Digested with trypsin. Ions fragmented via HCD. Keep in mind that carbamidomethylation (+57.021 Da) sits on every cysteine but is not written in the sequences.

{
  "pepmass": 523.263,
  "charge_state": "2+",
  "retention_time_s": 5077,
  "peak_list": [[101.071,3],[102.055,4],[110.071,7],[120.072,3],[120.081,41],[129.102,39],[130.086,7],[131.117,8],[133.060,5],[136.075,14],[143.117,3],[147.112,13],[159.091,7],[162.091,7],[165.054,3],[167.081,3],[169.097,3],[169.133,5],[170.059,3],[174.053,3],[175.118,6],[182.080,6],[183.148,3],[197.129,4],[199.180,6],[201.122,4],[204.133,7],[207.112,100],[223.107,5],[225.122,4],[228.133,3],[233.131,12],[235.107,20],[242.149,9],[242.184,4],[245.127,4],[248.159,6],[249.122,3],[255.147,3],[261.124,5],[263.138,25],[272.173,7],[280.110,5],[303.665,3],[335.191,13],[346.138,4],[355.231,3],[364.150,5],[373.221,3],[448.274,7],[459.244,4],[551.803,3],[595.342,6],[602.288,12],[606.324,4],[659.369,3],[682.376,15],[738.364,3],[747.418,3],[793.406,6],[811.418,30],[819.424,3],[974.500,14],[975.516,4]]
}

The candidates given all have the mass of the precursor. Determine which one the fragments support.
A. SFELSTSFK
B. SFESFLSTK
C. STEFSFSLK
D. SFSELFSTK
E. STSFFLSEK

B. b and y ions matched: 5 for A, 9 for B, 1 for C, 6 for D and 1 for E.

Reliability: 99%
Assignments: a2 207.112, F immonium 120.081, y1-H2O 129.102, y7 811.418, b2 235.107, y6 682.376, y1 147.112, y3 335.191, y1-NH3 130.086, y4 448.274, y5 595.342, y7-H2O 793.406, y2 248.159, b3 364.150, b3-H2O 346.138, E immonium 102.055, int LS 201.122